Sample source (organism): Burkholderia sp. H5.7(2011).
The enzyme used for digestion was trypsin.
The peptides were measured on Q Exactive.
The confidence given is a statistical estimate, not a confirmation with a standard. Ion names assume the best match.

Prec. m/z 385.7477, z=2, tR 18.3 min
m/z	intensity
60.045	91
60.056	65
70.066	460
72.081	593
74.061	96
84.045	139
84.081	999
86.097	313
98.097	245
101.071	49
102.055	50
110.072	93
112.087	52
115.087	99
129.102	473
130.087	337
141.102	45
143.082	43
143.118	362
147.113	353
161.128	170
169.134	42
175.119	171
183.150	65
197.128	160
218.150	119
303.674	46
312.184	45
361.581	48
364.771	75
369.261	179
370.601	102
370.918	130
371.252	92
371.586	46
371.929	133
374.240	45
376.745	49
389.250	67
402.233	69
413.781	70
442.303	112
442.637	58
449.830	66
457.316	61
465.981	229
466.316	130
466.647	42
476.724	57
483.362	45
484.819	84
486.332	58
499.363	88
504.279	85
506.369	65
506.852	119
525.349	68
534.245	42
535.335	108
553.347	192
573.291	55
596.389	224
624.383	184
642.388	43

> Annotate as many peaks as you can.
147.113: y1 +K
218.150: y2 +A
402.233: y4 +PS
369.261: b3 +RVL
466.316: b4 +P
553.347: b5 +S
624.383: b6 +A
129.102: y1-H2O
130.087: y1-NH3
535.335: b5-H2O
525.349: a5
596.389: a6
376.745: precursor-H2O²⁺
60.045: imm(S)
70.066: imm(P)
72.081: imm(V)
84.081: imm(K-NH3)
86.097: imm(L/I)
112.087: imm(R-NH3)

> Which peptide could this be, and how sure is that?
1. RVLPSAK, fairly high

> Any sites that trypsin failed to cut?
The count is 1, after R1.

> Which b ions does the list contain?
b3, b4, b5 and b6.

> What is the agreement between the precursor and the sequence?
theoretical_mz=385.7478; error=-0.2 ppm.

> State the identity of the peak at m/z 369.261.
The peak at m/z 369.261 is assigned to b3, which represents the first 3 residues (RVL), charge 1+.